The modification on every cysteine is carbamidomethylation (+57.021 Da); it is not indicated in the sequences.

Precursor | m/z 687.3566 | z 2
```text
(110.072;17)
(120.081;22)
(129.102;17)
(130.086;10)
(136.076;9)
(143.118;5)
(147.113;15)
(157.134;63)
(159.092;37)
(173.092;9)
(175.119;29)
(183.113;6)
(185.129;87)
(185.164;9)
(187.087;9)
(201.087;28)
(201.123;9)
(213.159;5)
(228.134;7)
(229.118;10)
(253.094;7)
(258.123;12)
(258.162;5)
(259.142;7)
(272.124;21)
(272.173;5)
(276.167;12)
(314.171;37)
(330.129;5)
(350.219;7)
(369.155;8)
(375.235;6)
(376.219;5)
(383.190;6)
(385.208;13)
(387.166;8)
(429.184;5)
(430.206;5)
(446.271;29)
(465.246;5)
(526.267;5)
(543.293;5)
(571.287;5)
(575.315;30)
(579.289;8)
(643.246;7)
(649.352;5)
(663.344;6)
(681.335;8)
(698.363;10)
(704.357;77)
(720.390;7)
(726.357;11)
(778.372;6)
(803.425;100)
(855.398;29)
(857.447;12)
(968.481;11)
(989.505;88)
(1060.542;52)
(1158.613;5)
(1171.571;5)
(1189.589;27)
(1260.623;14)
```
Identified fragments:
175.119 → y1 +R
276.167 → y2 +T
375.235 → y3 +V
446.271 → y4 +A
575.315 → y5 +E
704.357 → y6 +E
803.425 → y7 +V
989.505 → y8 +W
1060.542 → y9 +A
1189.589 → y10 +E
1260.623 → y11 +A
185.129 → b2 +LA
314.171 → b3 +E
385.208 → b4 +A
571.287 → b5 +W
259.142 → y2-17
1171.571 → y10-18
157.134 → a2
543.293 → a5
173.092 → AE-28 internal
183.113 → VT-18 internal
201.087 → AE internal
201.123 → VT internal
229.118 → VE internal
258.123 → AW internal
272.124 → AEA internal
330.129 → EEA internal
369.155 → EAW-18 internal
387.166 → EAW internal
159.092 → imm W
Putative peptide: LAEAWVEEAVTR
Conf.: very strong, 99%
Mods: none
Molecular formula: C61H96N16O20
Calculated mass: 1372.6987 Da
Mass error: -0.0 ppm
Bond coverage: 11 of 11
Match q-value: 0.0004
Observed mass: 1372.699 Da
Residues whose order the peaks leave open: none

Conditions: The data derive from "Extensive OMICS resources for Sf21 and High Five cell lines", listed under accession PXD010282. Species listed for the study: Spodoptera frugiperda and Trichoplusia ni. The sample: strain: Sf21; material: cells; extract: tryptic peptides, high pH reversed-phase prefractionated; method: MaxQuant Andromeda peak list, HCD FTMS. Digestion was done with trypsin. These are deconvoluted peaks, so an ion of higher charge, the precursor included, can appear at its 1+ m/z.